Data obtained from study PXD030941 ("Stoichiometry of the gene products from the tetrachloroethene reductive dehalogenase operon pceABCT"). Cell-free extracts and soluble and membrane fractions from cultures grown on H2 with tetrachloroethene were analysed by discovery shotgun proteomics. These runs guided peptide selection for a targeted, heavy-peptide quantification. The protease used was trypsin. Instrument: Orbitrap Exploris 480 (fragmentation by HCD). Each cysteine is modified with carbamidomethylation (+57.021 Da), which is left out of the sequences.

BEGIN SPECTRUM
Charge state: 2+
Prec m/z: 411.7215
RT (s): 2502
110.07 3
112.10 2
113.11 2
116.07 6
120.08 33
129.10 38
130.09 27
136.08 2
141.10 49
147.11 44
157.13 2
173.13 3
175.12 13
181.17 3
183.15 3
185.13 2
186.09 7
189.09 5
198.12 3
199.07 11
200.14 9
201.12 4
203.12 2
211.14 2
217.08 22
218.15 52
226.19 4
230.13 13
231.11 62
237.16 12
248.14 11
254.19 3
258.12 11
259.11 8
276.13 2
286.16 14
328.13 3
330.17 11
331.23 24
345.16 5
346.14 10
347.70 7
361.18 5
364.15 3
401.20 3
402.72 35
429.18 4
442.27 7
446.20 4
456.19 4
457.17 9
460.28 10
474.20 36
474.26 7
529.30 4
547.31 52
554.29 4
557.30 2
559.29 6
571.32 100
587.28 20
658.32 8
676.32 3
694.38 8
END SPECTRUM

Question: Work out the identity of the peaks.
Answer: 147.11 = y1 +K, 218.15 = y2 +A, 331.23 = y3 +I, 460.28 = y4 +E, 547.31 = y5 +S, 694.38 = y6 +F, 276.13 = b2 +QF, 676.32 = b6, 129.10 = y1-H2O, 130.09 = y1-NH3, 200.14 = y2-H2O, 201.12 = y2-NH3, 442.27 = y4-H2O, 529.30 = y5-H2O, 258.12 = b2-H2O, 259.11 = b2-NH3, 345.16 = b3-H2O, 346.14 = b3-NH3, 474.20 = b4-H2O, 587.28 = b5-H2O, 658.32 = b6-H2O, 248.14 = a2, 402.72 = precursor-H2O++, 157.13 = int IA-CO, 185.13 = int IA, 189.09 = int SE-CO, 199.07 = int SE-H2O, 217.08 = int SE, 330.17 = int SEI, 364.15 = int FSE, 401.20 = int SEIA, 120.08 = imm F

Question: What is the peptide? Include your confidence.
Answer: QFSEIAK
Estimated confidence: 0.99

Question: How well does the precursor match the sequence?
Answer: Against the calculated m/z of 411.7214, the error is +0.2 ppm.

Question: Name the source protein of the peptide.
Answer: Pyruvate, phosphate dikinase (GQ588_03370, A0A857DGC1), residues 305 to 311.

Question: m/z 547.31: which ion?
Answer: The signal at m/z 547.31 is annotated y5: the last 5 residues (SEIAK), charge 1+.